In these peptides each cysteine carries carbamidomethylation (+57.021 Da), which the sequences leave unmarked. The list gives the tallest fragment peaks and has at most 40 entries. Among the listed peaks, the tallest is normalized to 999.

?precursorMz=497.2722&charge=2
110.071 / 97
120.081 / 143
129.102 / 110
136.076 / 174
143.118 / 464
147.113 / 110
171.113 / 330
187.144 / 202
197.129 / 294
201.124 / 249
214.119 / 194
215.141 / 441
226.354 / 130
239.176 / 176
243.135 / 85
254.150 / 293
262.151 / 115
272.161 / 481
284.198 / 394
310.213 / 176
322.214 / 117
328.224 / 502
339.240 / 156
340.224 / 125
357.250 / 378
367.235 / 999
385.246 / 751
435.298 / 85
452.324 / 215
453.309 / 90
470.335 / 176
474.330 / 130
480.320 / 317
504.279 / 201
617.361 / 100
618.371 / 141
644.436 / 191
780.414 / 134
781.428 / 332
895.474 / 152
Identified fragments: 136.08 Imm-Y; 214.12 b2; 262.15 y2; 504.28 y4; 617.36 y5
Assignment: VNYILESR
Confidence: 90%
Other possibilities: -
Theoretical neutral mass: 992.5291 Da | Error: +0.8 ppm | Intensity explained: 8% | Bonds covered: 4 of 7 | Order not shown by the fragments: V1-N2, L5-E6, S7-R8

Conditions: The specimen is from Homo sapiens. Sample conditions: strain: MCF7; material: cells; extract: pan-14-3-3 immunoprecipitation. The sample was digested using trypsin. Measured on Orbitrap Exploris 480 (HCD).